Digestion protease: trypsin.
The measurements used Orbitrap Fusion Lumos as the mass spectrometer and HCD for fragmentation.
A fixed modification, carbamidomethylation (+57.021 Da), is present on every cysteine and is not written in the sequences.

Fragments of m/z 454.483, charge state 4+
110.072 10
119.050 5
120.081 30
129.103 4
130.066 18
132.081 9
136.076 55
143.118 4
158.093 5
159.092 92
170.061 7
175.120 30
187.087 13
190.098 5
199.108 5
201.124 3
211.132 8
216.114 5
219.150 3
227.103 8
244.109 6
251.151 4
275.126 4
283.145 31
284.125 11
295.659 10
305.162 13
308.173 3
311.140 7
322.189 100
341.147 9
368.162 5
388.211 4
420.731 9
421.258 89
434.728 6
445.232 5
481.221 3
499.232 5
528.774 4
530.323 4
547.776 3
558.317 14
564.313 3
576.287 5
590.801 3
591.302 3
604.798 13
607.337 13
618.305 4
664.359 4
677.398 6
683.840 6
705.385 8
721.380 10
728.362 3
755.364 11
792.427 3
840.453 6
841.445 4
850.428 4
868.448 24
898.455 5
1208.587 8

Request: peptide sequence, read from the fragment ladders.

Neutral precursor mass: 1813.903 Da, from m/z 454.483 at charge 4+.

The y series is read from the C-terminus and starts from water plus a proton (19.018):
y1 175.120: +156.102 = R
y2 322.189: +147.069 = F
y3 421.258: +99.069 = V
y4 607.337: +186.079 = W
y5 664.359: +57.022 = G
y6 721.380: +57.021 = G
y7 850.428: +129.048 = E
End of the y ladder to MH+: 964.48 = a gap (residues unknown)

b series, N-terminal residue first, counted from a proton (1.007):
b2 311.140: +310.133 = tentatively F + Y, order unknown
b3 368.162: +57.022 = G
b5 618.305: +250.143 = tentatively H + L/I, order unknown
b6 755.364: +137.059 = H
b7 868.448: +113.084 = L/I
b? 1208.587: +340.139 = a gap (residues unknown)

From b 868.448, y 850.428 and the neutral mass: 97.04 = P

Sequence with mass gaps: {310.133}G{250.143}HLPEGGWVFR. I and L are not distinguished.

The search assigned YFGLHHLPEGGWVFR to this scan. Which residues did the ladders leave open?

The gap of 310.133 is YF, calculated 310.132.
The gap of 250.143 is LH, calculated 250.143.
The peptide's calculated mass is 1813.905 Da.

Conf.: secure
Ion assignments:
175.12 y(1)
322.19 y(2)
421.26 y(3)
211.13 y(3)^2+
607.34 y(4)
664.36 y(5)
721.38 y(6)
850.43 y(7)
311.14 b(2)
368.16 b(3)
618.31 b(5)
755.36 b(6)
868.45 b(7)
434.73 b(7)^2+
547.78 b(9)^2+
576.29 b(10)^2+
1208.59 b(11)
604.80 b(11)^2+
158.09 y(1)-NH3
305.16 y(2)-NH3
295.66 y(4)-NH3^2+
590.80 y(10)-NH3^2+
283.15 a(2)
840.45 a(7)
199.11 internal PE-CO
216.11 internal GW-CO
227.10 internal PE
244.11 internal GW
251.15 internal LH
275.13 internal HH
284.13 internal PEG
308.17 internal GLH
341.15 internal PEGG
388.21 internal LHH
445.23 internal GLHH
110.07 imm. H
120.08 imm. F
136.08 imm. Y
159.09 imm. W
591.30 y(10)-NH3^2+ isotope